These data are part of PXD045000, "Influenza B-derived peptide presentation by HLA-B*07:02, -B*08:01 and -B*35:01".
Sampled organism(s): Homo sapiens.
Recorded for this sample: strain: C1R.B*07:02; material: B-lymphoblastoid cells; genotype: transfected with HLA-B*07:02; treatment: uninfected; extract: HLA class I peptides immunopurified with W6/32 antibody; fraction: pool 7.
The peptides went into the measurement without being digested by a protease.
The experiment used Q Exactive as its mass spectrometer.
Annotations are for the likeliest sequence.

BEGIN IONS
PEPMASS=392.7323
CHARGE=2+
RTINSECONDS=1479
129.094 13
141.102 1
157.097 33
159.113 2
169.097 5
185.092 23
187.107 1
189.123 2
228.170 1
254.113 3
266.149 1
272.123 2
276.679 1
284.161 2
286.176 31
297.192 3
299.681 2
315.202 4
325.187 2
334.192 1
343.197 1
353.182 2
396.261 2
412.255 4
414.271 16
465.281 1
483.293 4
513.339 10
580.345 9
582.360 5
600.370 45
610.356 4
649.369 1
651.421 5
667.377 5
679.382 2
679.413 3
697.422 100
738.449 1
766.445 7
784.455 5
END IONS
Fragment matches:
| m/z | ion |
|---|---|
| 189.123 | y2 +AV |
| 286.176 | y3 +P |
| 414.271 | y4 +K |
| 513.339 | y5 +V |
| 600.370 | y6 +S |
| 697.422 | y7 +P |
| 185.092 | b2 +SP |
| 272.123 | b3 +S |
| 667.377 | b7 |
| 334.192 | b7++ |
| 396.261 | y4-H2O |
| 582.360 | y6-H2O |
| 679.413 | y7-H2O |
| 254.113 | b3-H2O |
| 353.182 | b4-H2O |
| 649.369 | b7-H2O |
| 325.187 | b7-H2O++ |
| 157.097 | a2 |
| 784.455 | p |
| 141.102 | int(PA-CO) |
| 159.113 | int(SV-CO) |
| 169.097 | int(PA) |
| 187.107 | int(SV) |
| 228.170 | int(VK) |
| 266.149 | int(PSV-H2O) |
| 284.161 | int(PSV) |
| 297.192 | int(KPA) |
| 315.202 | int(SVK) |
| 412.255 | int(PSVK) |
| 580.345 | int(PSVKPA) |
Best match: SPSVKPAV (secure, 99%)
Mods: none | Precursor mass error: +1.3 ppm | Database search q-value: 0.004 | Organism: Homo sapiens | Precursor neutral mass: 783.450 Da